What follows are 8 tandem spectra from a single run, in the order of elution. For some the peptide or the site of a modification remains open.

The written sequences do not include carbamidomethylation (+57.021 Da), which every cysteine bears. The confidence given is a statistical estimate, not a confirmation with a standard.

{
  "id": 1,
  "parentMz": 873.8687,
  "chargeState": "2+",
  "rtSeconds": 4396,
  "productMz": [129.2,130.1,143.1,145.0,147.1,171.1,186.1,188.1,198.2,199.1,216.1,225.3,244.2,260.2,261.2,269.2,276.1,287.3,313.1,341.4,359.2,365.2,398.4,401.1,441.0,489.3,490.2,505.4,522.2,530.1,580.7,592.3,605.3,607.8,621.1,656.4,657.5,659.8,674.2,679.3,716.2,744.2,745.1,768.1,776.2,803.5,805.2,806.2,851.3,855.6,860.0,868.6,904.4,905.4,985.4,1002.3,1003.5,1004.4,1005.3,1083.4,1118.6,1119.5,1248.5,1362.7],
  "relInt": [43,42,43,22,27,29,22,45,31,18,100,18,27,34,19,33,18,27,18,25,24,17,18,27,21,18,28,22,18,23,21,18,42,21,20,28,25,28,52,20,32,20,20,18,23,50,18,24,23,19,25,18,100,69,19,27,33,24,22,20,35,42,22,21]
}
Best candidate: NTANEDVTES[+79.9663]TEDLK at M+1 (confidence 0.80); alternatively NTANEDVTEST[+79.9663]EDLK at M+1 (confidence 0.15)
Labelled peaks (best match): 129.2 y1-H2O | 147.1 y1 | 188.1 a2 | 198.2 b2-H2O | 216.1 b2 | 260.2 y2 | 269.2 b3-H2O | 287.3 b3 | 401.1 b4 | 530.1 b5 | 605.3 y5 | 674.2 y6-H3PO4 | 744.2 b7 | 803.5 y7-H3PO4 | 904.4 y8-H3PO4 | 905.4 y8-H3PO4 isotope | 985.4 y8-NH3 | 1002.3 y8 | 1003.5 y9-H3PO4 | 1004.4 y9-H3PO4 isotope | 1083.4 y9-H2O | 1118.6 y10-H3PO4

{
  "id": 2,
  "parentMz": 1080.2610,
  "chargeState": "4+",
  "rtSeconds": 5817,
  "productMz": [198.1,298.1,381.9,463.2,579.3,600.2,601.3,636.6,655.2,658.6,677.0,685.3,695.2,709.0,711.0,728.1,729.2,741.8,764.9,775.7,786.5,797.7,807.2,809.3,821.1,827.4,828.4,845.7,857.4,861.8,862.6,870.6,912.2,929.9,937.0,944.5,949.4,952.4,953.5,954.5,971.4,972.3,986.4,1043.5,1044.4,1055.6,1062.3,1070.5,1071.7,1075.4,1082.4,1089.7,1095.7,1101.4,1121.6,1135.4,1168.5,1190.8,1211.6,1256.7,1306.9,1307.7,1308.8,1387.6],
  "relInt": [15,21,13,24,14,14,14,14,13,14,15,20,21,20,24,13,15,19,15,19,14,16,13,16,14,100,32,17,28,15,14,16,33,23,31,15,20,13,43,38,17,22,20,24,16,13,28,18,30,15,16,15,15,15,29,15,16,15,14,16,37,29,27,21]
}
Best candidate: SRFSFSDPFSNDSPLSQQQSQQQQQQPQQPQQ[+0.9840]HSTQK (confidence 0.10); alternatively SRFSFSDPFSNDSPLSQQQSQQQ[+0.9840]QQQPQQPQQHSTQK (confidence 0.05); alternatively SRFSFSDPFSNDSPLSQQQSQQQQQQPQQPQ[+0.9840]QHSTQK (confidence 0.05); alternatively SRFSFSDPFSNDSPLSQQQSQ[+0.9840]QQQQQPQQPQQHSTQK (confidence 0.05)
Labelled peaks (best match): 463.2 y4 or b8 2+ | 786.5 b14 2+ | 827.4 b7 | 828.4 b7 isotope | 857.4 y7 | 1043.5 a9 | 1082.4 y9 or y18 2+ | 1307.7 y11 | 1308.8 y11 isotope | 1387.6 b12

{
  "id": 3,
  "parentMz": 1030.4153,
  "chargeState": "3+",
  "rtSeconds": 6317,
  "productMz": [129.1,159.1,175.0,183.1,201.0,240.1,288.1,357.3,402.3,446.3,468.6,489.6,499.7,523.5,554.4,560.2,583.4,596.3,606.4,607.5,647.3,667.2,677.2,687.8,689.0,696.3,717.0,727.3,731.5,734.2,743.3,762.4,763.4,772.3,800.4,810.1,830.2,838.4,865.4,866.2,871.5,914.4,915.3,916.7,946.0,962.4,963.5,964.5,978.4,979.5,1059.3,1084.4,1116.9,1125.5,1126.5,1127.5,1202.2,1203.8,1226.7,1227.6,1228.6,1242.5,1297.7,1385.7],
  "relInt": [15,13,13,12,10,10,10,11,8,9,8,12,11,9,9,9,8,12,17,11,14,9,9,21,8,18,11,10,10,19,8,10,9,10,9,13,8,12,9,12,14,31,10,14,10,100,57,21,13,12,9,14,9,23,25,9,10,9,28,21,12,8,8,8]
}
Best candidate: M[+15.9949]S[+79.9663]DEEHTFETADAGSSATYPMQCSALR at M+1 (confidence 0.70); alternatively M[+15.9949]SDEEHT[+79.9663]FETADAGSSATYPMQCSALR at M+1 (confidence 0.25)
Labelled peaks (best match): 175.0 y1 | 288.1 y2 | 446.3 y4 | 606.4 y5 | 687.8 b11 2+ | 696.3 b12-H3PO4 2+ | 727.3 b6-H3PO4 or y13-H2O 2+ | 734.2 y6 | 800.4 y15 2+ or b14-H2O 2+ | 865.4 y7 | 962.4 y8 | 963.5 y8 isotope | 1125.5 y9 | 1202.2 b9 | 1226.7 y10 | 1227.6 y10 isotope | 1297.7 y11

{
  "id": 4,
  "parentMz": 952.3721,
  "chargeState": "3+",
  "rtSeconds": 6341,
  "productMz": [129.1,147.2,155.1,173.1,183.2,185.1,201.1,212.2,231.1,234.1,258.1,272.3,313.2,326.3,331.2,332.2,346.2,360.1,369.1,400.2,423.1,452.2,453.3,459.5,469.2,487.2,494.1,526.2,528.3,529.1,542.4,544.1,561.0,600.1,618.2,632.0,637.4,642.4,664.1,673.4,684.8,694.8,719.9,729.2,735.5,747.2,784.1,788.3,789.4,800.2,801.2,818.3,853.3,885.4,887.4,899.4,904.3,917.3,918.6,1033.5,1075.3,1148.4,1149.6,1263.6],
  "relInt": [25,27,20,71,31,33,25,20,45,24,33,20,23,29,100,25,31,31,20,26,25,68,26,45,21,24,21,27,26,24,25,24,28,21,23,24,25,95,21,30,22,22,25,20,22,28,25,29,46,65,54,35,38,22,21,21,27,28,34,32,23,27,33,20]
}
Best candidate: EAGSNSSNAISLDDDDDDEDFGSS[+79.9663]PSK at M+1 (confidence 0.95)
Calculated monoisotopic mass: 2853.0622 Da
Labelled peaks: 129.1 y1-H2O | 147.2 y1 | 173.1 a2 | 183.2 b2-H2O | 201.1 b2 | 234.1 y2 | 258.1 b3 | 331.2 y3 | 400.2 y4-H3PO4 | 487.2 y5-H3PO4 | 528.3 b6-H2O | 642.4 y6 | 747.2 b8 or y13 2+ | 789.4 y7 | 818.3 b9 | 887.4 y8-NH3 | 904.3 y8 | 918.6 y16 2+ | 1033.5 y9 or b20 2+ | 1148.4 y10 | 1149.6 y22-H3PO4 2+ | 1263.6 y11

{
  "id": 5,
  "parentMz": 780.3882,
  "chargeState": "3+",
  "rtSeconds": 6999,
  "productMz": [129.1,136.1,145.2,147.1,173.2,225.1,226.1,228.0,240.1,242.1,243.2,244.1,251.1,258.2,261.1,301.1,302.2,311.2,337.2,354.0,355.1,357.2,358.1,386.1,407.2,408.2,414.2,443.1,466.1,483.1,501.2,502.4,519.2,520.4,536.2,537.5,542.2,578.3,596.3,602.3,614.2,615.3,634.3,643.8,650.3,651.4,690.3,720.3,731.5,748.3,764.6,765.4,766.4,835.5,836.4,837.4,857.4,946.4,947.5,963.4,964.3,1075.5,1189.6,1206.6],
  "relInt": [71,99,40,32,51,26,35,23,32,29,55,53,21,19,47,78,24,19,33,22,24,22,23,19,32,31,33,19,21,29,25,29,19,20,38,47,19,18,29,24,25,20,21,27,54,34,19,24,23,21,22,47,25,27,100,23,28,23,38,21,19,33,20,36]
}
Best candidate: TAQLSLQDYLNQQANN[+0.9840]QFNK (confidence 0.50); alternatively TAQLSLQDYLNQQAN[+0.9840]NQFNK (confidence 0.30); alternatively TAQLSLQDYLNQQANNQ[+0.9840]FNK (confidence 0.15)
Labelled peaks (best match): 129.1 y1-H2O | 136.1 Y immonium | 145.2 a2 | 147.1 y1 | 173.2 b2 | 243.2 y2-H2O | 251.1 b5 2+ | 261.1 y2 | 301.1 b3 | 408.2 y3 | 414.2 b4 | 501.2 b5 | 519.2 y4-NH3 | 536.2 y4 | 596.3 b6-H2O | 634.3 y5-NH3 | 748.3 y6-NH3 | 765.4 y6 | 766.4 y6 isotope | 836.4 y7 | 837.4 y7 isotope | 857.4 b8 | 946.4 y8-H2O | 947.5 y8-NH3 | 963.4 y16 2+ | 1189.6 y10-NH3 | 1206.6 y10

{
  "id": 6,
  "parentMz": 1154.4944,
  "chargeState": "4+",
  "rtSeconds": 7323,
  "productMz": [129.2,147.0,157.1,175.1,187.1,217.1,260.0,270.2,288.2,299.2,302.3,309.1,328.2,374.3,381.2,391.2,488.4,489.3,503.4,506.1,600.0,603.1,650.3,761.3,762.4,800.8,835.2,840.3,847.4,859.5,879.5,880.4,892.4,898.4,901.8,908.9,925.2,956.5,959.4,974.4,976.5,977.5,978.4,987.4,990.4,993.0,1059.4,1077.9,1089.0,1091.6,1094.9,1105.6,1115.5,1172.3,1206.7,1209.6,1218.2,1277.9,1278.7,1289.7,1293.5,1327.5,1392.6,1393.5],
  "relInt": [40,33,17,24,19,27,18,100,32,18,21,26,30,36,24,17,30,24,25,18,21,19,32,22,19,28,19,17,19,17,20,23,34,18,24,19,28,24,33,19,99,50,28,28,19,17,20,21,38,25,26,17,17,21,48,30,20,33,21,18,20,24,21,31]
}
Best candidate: SSIMTSNDDFKPTYEDEESRS[+79.9663]LSS[+79.9663]QNIDADDPTQFENLK at M+1 (confidence 0.10); alternatively SSIMTSNDDFKPTYEDEESRSLS[+79.9663]S[+79.9663]QNIDADDPTQFENLK at M+1 (confidence 0.10); alternatively SSIMTSNDDFKPTYEDEES[+79.9663]RSLSS[+79.9663]QNIDADDPTQFENLK at M+1 (confidence 0.05); alternatively SSIMTSNDDFKPTYEDEESRS[+79.9663]LS[+79.9663]SQNIDADDPTQFENLK at M+1 (confidence 0.05)
Labelled peaks (best match): 129.2 y1-H2O | 147.0 y1 or a2 | 157.1 b2-H2O | 175.1 b2 | 270.2 b3-H2O | 288.2 b3 | 374.3 y3 | 503.4 y4 | 650.3 y5 | 879.5 y7 | 908.9 y16-H3PO4 2+ | 976.5 y8 | 977.5 y8 isotope | 1089.0 b19 2+ | 1091.6 y9 | 1206.7 y10 | 1209.6 b11-NH3 | 1277.9 y11 | 1278.7 y11 isotope | 1327.5 y22 2+ | 1392.6 y12

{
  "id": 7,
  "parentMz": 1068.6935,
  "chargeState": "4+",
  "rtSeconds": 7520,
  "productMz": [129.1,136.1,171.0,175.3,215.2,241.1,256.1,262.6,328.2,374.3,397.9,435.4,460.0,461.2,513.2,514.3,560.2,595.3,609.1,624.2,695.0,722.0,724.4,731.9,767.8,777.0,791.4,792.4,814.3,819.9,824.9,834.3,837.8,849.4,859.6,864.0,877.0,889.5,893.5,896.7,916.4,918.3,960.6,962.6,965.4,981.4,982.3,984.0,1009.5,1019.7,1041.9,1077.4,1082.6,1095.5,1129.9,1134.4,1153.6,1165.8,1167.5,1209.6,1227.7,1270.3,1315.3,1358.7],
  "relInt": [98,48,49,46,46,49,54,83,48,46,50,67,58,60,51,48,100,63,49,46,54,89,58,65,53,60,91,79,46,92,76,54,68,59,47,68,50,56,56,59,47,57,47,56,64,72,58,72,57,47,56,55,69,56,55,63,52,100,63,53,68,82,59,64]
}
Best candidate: QKQEIDEEERES[+79.9663]DEEEEEEDVDIDDFEEYVAQSR at M+1 (confidence 0.75)
Labelled peaks: 129.1 b2 2+ | 136.1 Y immonium | 175.3 y1 | 461.2 y4 | 560.2 y5 | 791.4 b12 2+ | 981.4 y8 | 1134.4 y27 3+ | 1358.7 y11

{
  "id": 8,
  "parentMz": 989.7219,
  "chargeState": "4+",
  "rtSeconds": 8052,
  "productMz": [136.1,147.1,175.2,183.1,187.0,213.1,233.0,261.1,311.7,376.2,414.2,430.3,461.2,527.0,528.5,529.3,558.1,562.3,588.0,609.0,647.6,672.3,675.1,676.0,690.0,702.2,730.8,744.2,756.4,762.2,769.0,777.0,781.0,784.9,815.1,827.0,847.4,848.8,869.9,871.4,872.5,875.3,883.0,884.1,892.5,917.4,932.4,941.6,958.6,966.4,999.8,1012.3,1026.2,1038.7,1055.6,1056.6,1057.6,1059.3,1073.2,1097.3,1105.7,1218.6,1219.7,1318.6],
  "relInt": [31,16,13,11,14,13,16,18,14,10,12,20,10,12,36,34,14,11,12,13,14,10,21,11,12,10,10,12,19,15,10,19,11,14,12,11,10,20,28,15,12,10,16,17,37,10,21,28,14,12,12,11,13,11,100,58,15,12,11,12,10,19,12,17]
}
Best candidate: GEDPYISLPNQEDS[+79.9663]QEEKQELQVYPSDNLVLAAR at M+1 (confidence 0.65); alternatively GEDPYISLPNQEDSQEEKQELQVY[+79.9663]PSDNLVLAAR at M+1 (confidence 0.25)
Labelled peaks (best match): 136.1 Y immonium | 175.2 y1 | 187.0 b2 | 430.3 y4 | 528.5 y10 2+ | 562.3 b5 | 675.1 b6 | 676.0 b6 isotope | 744.2 b7-H2O | 756.4 y7 | 762.2 b7 | 871.4 y8 | 875.3 b8 | 958.6 y9 | 1055.6 y10 | 1056.6 y10 isotope | 1218.6 y11 | 1219.7 y11 isotope

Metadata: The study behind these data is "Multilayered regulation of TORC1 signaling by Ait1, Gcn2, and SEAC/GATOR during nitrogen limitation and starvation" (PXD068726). Sample from Saccharomyces cerevisiae. The enzyme used for digestion was trypsin. Which instrument? Orbitrap Fusion Lumos. Low-resolution MS/MS; allow 0.5 m/z on fragment masses.